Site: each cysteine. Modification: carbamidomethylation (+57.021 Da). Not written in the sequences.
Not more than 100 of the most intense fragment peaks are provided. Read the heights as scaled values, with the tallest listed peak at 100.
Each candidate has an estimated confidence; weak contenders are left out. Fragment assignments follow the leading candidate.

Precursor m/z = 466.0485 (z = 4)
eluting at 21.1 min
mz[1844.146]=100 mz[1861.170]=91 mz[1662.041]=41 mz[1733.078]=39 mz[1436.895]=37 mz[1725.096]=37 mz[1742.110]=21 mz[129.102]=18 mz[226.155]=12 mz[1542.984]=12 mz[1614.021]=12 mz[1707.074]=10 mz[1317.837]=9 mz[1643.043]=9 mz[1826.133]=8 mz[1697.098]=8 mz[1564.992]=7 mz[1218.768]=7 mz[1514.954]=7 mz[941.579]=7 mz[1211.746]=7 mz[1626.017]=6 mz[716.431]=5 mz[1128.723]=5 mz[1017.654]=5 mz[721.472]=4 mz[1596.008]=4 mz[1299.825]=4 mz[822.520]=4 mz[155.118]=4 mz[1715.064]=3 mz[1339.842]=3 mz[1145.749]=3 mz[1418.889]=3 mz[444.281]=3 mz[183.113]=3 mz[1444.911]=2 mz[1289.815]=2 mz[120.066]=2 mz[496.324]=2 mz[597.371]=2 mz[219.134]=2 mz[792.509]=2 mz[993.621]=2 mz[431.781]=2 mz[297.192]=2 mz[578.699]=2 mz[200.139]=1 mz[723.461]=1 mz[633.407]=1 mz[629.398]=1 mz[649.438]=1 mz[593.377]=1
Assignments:
120.07,y1
219.13,y2
444.28,y4
629.40,y6
716.43,y7
941.58,y9
1211.75,y12
1339.84,y13
1436.90,y14
1564.99,y15
1662.04,y16
1733.08,y17
200.14,b2
297.19,b3
721.47,b7
792.51,b8
1017.65,b10
1145.75,b11
1289.82,b13
1514.95,b15
1643.04,b16
1742.11,b17
597.37,y12-H2O++
1418.89,y14-H2O
822.52,y16-H2O++
1715.06,y17-H2O
183.11,b2-NH3
633.41,b6-NH3
1128.72,b11-NH3
1626.02,b16-NH3
1725.10,b17-NH3
1861.17,precursor
226.16,internal PK
496.32,internal PKAAK
593.38,internal PKPKAA
Likeliest peptide: KAPKPKAAKPKSGKPKVT (firm, 99%)
Modified residues: none | Chemical formula: C85H153N25O21 | Matched intensity: 65% | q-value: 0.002 | Protein: Histone H1.3 (H1-3, P16402) | Organism: Homo sapiens | Measured neutral mass: 1860.165 Da | Order taken from the database: none

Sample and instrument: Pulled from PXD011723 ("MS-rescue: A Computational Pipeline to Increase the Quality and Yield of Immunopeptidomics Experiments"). Sample origin: Homo sapiens. Sample conditions: strain: Jurkat; material: cells; health: T-cell acute lymphoblastic leukemia; treatment: lysis with sodium deoxycholate; dose: 0.25% (w/v); extract: HLA class I immunoprecipitation (W6/32); fraction: pooled even fractions. These are peptides measured without any protease digest. What were the spectra measured on? Orbitrap Fusion Lumos.